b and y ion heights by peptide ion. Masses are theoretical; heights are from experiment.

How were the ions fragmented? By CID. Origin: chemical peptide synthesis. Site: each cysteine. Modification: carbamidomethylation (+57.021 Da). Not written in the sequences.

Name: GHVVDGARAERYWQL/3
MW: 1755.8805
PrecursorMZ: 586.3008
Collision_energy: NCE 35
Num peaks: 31
195.088 121 b2
197.116 18 b4++
260.160 46 y2
283.140 7 b6++
294.156 78 b3
383.206 18 y5++
393.224 20 b4
396.709 9 b8++
432.228 12 b9++
446.240 20 y3
447.727 9 y6++
483.246 41 y7++
496.749 13 b10++
508.251 64 b5
561.296 27 y8++
565.273 252 b6
574.800 486 b11++
596.815 1 y9++
609.303 1 y4
625.325 388 y10++
636.310 16 b7
656.331 7 b12++
682.839 92 y11++
732.373 580 y12++
749.371 9 b13++
765.404 23 y5
781.907 999 y13++
813.400 129 b14++
850.437 5 y14++
894.447 5 y6
965.484 7 y7

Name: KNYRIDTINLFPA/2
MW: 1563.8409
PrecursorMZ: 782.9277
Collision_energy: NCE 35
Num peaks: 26
243.145 1 b2
334.176 33 y3
406.208 1 b3
446.238 1 b7++
447.260 1 y4
502.780 5 b8++
559.801 23 b9++
561.303 8 y5
562.310 16 b4
580.327 11 y10++
616.343 96 b10++
674.387 5 y6
689.878 999 b11++
738.404 89 b12++
775.435 2 y7
790.421 51 b6
890.462 3 y8
891.468 9 b7
1003.546 3 y9
1004.552 64 b8
1118.595 15 b9
1159.647 1 y10
1231.679 85 b10
1322.710 3 y11
1378.748 287 b11
1436.753 12 y12

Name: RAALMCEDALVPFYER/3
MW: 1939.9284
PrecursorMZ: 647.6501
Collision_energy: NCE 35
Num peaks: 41
228.146 1 b2
234.116 3 y3++
272.157 2 b5++
299.183 4 b3
304.162 4 y2
307.650 1 y4++
352.173 1 b6++
356.177 98 y5++
405.711 27 y6++
412.267 4 b4
416.694 9 b7++
462.253 8 y7++
467.225 20 y3
474.207 10 b8++
509.726 57 b9++
543.307 12 b5
555.285 9 y9++
566.268 308 b10++
614.293 31 y4
615.802 999 b11++
619.806 33 y10++
664.328 12 b12++
699.822 3 y11++
703.338 4 b6
711.346 684 y5
737.863 10 b13++
810.414 123 y6
819.394 16 b14++
821.884 9 y13++
832.380 14 b7
857.402 8 y14++
883.916 7 b15++
892.921 5 y15++
923.499 32 y7
947.407 5 b8
994.536 4 y8
1018.444 23 b9
1109.563 2 y9
1131.529 39 b10
1230.597 51 b11
1238.605 1 y10

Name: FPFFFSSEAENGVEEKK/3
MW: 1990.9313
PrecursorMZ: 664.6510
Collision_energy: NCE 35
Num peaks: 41
245.128 88 b2
267.150 46 y4++
275.208 52 y2
316.684 3 y5++
345.195 11 y6++
392.197 71 b3
402.217 56 y7++
404.250 28 y3
466.738 9 y8++
502.256 75 y9++
533.293 59 y4
539.265 53 b4
566.778 12 y10++
610.294 103 y11++
632.361 33 y5
653.810 97 y12++
686.334 29 b5
689.383 62 y6
727.344 467 y13++
773.366 16 b6
800.878 453 y14++
803.426 88 y7
860.398 37 b7
874.412 999 y15++
922.939 237 y16++
923.420 237 b16++
932.468 58 y8
989.440 54 b8
1003.505 26 y9
1060.477 32 b9
1132.548 6 y10
1189.520 32 b10
1219.580 7 y11
1303.563 5 b11
1306.612 5 y12
1360.584 12 b12
1453.681 1 y13
1459.653 6 b13
1588.695 3 b14
1600.749 1 y14
1717.738 2 b15

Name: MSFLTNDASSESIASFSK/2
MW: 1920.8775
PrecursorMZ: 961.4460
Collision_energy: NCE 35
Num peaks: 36
366.148 139 b3
381.213 142 y3
468.245 462 y4
478.240 37 y9++
479.232 131 b4
539.282 464 y5
557.275 44 y11++
580.280 103 b5
614.788 24 y12++
652.366 239 y6
694.323 55 b6
722.334 78 y14++
739.398 468 y7
778.876 147 y15++
809.350 283 b7
852.410 281 y16++
868.441 311 y8
880.387 95 b8
955.473 95 y9
967.419 7 b9
1042.505 840 y10
1054.451 32 b10
1113.542 518 y11
1183.494 205 b11
1228.569 517 y12
1270.526 79 b12
1342.612 680 y13
1383.610 133 b13
1443.660 999 y14
1454.647 140 b14
1541.679 112 b15
1556.744 171 y15
1688.747 69 b16
1703.812 18 y16
1775.779 54 b17
1790.844 6 y17

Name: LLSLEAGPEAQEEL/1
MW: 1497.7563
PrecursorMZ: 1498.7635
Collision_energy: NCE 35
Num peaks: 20
427.292 3 b4
518.246 25 y4
556.334 10 b5
589.283 32 y5
627.371 19 b6
684.393 140 b7
718.325 9 y6
781.445 33 b8
815.378 591 y7
872.400 999 y8
910.488 202 b9
943.437 714 y9
981.525 301 b10
1072.479 325 y10
1109.584 457 b11
1185.563 289 y11
1238.626 556 b12
1272.595 566 y12
1367.669 801 b13
1385.679 42 y13

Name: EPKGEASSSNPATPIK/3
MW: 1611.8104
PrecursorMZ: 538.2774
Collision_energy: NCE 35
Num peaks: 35
206.613 2 b4++
260.197 10 y2
271.134 8 b5++
306.653 1 b6++
313.697 386 y6++
350.169 6 b7++
355.198 11 b3
357.250 210 y3
370.719 141 y7++
393.685 47 b8++
412.219 10 b4
414.235 85 y8++
437.201 71 b9++
457.751 41 y9++
458.297 260 y4
494.223 323 b10++
529.334 557 y5
541.262 1 b5
578.267 124 b12++
601.307 75 y12++
612.299 22 b6
626.387 999 y6
628.791 133 b13++
629.817 95 y13++
693.865 4 y14++
699.331 24 b7
733.860 110 b15++
740.430 185 y7
742.391 36 y15++
786.363 20 b8
827.462 68 y8
873.395 32 b9
914.494 19 y9
987.438 29 b10
1001.526 8 y10

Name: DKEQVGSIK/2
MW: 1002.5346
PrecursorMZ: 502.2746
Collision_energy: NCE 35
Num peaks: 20
147.113 40 y1
244.129 155 b2
251.119 8 b4++
252.163 6 y5++
260.197 36 y2
316.192 3 y6++
329.164 26 b6++
347.229 56 y3
373.172 179 b3
404.250 252 y4
429.222 11 b8++
444.761 657 y8++
503.319 2 y5
600.299 102 b5
631.377 357 y6
657.320 26 b6
744.352 46 b7
760.420 999 y7
857.436 117 b8
888.515 4 y8

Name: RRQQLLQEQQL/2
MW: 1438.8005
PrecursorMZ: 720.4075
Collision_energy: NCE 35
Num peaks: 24
260.160 33 y2
313.210 53 b2
341.709 8 b5++
388.219 34 y3
398.251 44 b6++
441.268 34 b3
462.280 163 b7++
517.262 13 y4
526.802 999 b8++
569.327 45 b4
590.831 324 b9++
642.357 28 y10++
645.320 50 y5
654.860 294 b10++
682.411 57 b5
758.404 25 y6
795.495 41 b6
871.488 12 y7
923.553 35 b7
999.547 10 y8
1052.596 49 b8
1127.605 23 y9
1180.655 5 b9
1283.707 40 y10

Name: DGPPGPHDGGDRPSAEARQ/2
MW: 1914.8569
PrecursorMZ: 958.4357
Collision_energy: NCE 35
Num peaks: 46
270.108 1 b3
303.178 1 y2
367.161 1 b4
374.215 3 y3
415.675 1 b9++
424.183 2 b5
444.186 3 b10++
503.257 180 y4
515.257 3 y9++
521.235 8 b6
543.768 2 y10++
572.279 4 y11++
574.294 60 y5
628.276 7 b13++
658.294 11 b7
661.326 6 y6
671.792 32 b14++
698.322 21 y13++
707.311 28 b15++
758.379 11 y7
771.832 28 b16++
773.321 12 b8
775.359 14 y15++
807.351 22 b17++
830.343 34 b9
872.411 113 y17++
885.401 186 b18++
887.364 30 b10
900.922 999 y18++
914.480 21 y8
1002.391 10 b11
1029.507 36 y9
1086.529 15 y10
1143.550 3 y11
1158.492 50 b12
1255.545 1 b13
1258.577 1 y12
1342.577 52 b14
1395.636 69 y13
1413.614 204 b15
1492.689 2 y14
1542.657 8 b16
1549.710 1 y15
1613.694 2 b17
1646.763 1 y16
1769.795 12 b18

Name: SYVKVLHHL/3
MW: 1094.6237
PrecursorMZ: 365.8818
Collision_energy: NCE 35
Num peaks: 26
132.102 8 y1
135.084 1 y2++
136.078 12 immonium Y
203.614 3 y3++
239.637 1 b4++
251.103 106 b2
260.156 10 y4++
269.161 17 y2
289.171 2 b5++
309.690 12 y5++
345.713 7 b6++
350.171 7 b3
373.737 35 y6++
406.220 39 y3
414.242 26 b7++
423.271 999 y7++
478.266 4 b4
482.772 59 b8++
504.803 77 y8++
519.304 23 y4
577.334 14 b5
618.372 47 y5
690.419 1 b6
746.467 2 y6
827.477 3 b7
845.536 1 y7